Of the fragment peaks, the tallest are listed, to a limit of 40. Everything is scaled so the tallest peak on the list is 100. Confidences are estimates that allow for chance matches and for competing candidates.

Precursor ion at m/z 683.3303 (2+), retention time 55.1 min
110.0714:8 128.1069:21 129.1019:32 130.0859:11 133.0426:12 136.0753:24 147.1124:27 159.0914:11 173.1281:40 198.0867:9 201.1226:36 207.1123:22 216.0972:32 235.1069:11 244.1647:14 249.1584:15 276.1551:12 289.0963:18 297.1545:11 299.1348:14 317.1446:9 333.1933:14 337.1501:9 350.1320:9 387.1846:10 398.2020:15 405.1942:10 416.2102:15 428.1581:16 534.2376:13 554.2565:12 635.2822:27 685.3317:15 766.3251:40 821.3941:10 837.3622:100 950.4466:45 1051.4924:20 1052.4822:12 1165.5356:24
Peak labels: y1 +K (147.1124) | y2 +E (276.1551) | y3 +E (405.1942) | y4 +E (534.2376) | y5 +T (635.2822) | y6 +M (766.3251) | y7 +A (837.3622) | y8 +L (950.4466) | y9 +T (1051.4924) | y10 +N (1165.5356) | b2 +VT (201.1226) | b4 +NT (416.2102) | y1-18 (129.1019) | y1-17 (130.0859) | y3-18 (387.1846) | b3-18 (297.1545) | b4-18 (398.2020) | a2 (173.1281) | TN-18 internal (198.0867) | TN internal (216.0972) | TNT-18 internal (299.1348) | TNT internal (317.1446)
Call: VTNTLAMTEEEK
Reliability: very high, 99%
Mods: none
Formula: C56H96N14O23S
Calculated mass: 1364.6493 Da
Error: -2.4 ppm
Share of listed intensity explained: 68%
Backbone bonds with an ion: 10 of 11
Measured neutral mass: 1364.646 Da
Stretches of unproven order: V1-T2

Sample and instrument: The sample was prepared from Homo sapiens. Conditions of this sample: strain: K562; treatment: none (nuclear proteome); extract: nuclear extract, FASP digest; method: label-free, SAX fractionation; fraction: SAX pH 8. Dissociation method: HCD.